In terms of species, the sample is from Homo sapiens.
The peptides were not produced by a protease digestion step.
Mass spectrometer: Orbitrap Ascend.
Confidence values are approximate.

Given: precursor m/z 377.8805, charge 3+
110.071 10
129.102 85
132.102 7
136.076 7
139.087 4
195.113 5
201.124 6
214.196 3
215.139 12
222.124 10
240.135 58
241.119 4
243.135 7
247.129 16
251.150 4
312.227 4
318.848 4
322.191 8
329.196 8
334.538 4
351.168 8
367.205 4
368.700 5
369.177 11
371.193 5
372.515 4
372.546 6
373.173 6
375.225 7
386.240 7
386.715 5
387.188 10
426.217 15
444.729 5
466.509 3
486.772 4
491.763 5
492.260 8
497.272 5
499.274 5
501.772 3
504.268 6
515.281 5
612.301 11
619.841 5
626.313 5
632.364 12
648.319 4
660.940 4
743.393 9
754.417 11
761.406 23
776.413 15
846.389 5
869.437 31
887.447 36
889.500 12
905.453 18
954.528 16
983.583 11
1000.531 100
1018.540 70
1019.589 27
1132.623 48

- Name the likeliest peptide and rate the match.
  1. IEKEKEKDL	very high

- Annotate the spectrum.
  132.102: y1, 215.139: a2, 243.135: b2, 247.129: y2, 369.177: int. EKE-H2O, 373.173: int. EKD, 375.225: y3, 386.240: int. KEK, 387.188: int. EKE, 491.763: b8-H2O^2, 492.260: b8-NH3^2, 504.268: y4, 515.281: int. EKEK, 632.364: y5, 743.393: y6-H2O, 761.406: y6, 889.500: y7, 1000.531: b8, 1018.540: y8

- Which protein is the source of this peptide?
  Lysine-specific demethylase 5A (KDM5A, P29375), residues 1097 to 1105.

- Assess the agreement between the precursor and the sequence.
  Error +1.2 ppm vs. calculated m/z 377.8800.